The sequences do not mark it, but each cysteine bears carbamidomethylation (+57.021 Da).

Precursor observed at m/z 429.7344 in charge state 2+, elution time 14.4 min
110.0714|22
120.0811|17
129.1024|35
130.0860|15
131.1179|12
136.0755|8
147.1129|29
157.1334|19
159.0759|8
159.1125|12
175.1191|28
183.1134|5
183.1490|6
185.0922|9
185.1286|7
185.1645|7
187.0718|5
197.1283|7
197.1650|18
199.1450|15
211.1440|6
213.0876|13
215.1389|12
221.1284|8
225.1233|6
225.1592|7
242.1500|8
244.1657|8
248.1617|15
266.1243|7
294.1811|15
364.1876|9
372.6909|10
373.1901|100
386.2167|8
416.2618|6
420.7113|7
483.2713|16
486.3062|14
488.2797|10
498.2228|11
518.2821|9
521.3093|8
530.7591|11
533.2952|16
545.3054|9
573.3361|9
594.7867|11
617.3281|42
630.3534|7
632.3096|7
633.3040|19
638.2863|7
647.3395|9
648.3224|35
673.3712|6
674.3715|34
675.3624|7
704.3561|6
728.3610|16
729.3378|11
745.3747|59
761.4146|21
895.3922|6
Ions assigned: y_1 = 147.1129, y_2 = 248.1617, y_5 = 533.2952, y_6 = 648.3224, y_7 = 745.3747, y_7++ = 373.1901, b_2 = 211.1440, y_1-H2O = 129.1024, y_1-NH3 = 130.0860, y_7-H2O++ = 364.1876, a_2 = 183.1490, int. PDGVE = 498.2228
First choice: LPDGVETK
Confidence: 98%
Next best: none close
Mods: none | Formula: C37H63N9O14 | Mass error: +5.6 ppm | Intensity explained: 35% | Backbone bonds with an ion: 5 of 7 | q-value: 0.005 | From protein: Heat shock protein beta-3 (Hspb3, Q9QZ57) | Position in protein: 124-131 | Species: Mus musculus

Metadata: Organism of origin: Mus musculus. Sample conditions: material: primary myoblasts; genotype: floxed control (Tnf flox); time: 2 days differentiation; extract: nuclear protein fraction. Protein digestion was performed with trypsin. The instrument was Orbitrap Exploris 480, and the fragmentation method was HCD.